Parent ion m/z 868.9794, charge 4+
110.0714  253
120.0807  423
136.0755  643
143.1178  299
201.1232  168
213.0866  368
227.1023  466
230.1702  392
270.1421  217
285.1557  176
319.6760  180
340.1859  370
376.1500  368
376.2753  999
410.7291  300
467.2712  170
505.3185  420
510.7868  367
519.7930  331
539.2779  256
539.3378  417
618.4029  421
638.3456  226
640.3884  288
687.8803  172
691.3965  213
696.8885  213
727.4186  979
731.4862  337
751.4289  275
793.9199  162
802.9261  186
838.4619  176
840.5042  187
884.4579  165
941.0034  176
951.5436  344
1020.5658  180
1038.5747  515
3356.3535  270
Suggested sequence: [+229.1629]-DGHVLSLSPVGTPDYIAPELLQTISTYK[+229.1629] [0.99]
Mods: a TMT 6/10/11-plex tag on the N-terminus and a TMT 6/10/11-plex tag on K28
Molecular formula: C153[13C]8H256N34[15N]2O48
Matched intensity: 80%
Protein: non-specific serine/threonine protein kinase (sti, M9PI41)
Residues: 260-287
Species: Drosophila melanogaster
Order taken from the database: D1-H3, P9-T12, P13-D14, A17-T23
Fragment ions: y1+ at 376.2753; y4+ at 727.4186; immonium Y at 136.0755; b8+ at 1038.5747; internal PE at 227.1023; y2+ at 539.3378; cleaved tag at 230.1702; internal PEL at 340.1859; internal PDY at 376.1500; internal PD at 213.0866; b8-H2O++ at 510.7868; b7+ at 951.5436; b8++ at 519.7930; b6-H2O++ at 410.7291; y3+ at 640.3884; b5+ at 751.4289; b3+ at 539.2779; immonium H at 110.0714; b4+ at 638.3456; b3++ at 270.1421; b12++ at 696.8885; y5+ at 840.5042; b14++ at 802.9261; b4++ at 319.6760; b8-H2O+ at 1020.5658; b16++ at 941.0034; b6+ at 838.4619; b12-H2O++ at 687.8803; b7-H2O++ at 467.2712; internal LS at 201.1232; b15++ at 884.4579; b14-H2O++ at 793.9199

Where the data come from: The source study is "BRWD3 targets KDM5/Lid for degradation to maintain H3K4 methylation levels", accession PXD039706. The material is from Drosophila melanogaster. Recorded for this sample: material: embryos; time: 18-24 h after egg laying; extract: anti-HA immunoprecipitation; mixed conditions: BRWD3-HA IP and Oregon-R control IP, 3 replicates each. Digestion: trypsin. The spectra come from Orbitrap Fusion, and fragmentation was by HCD.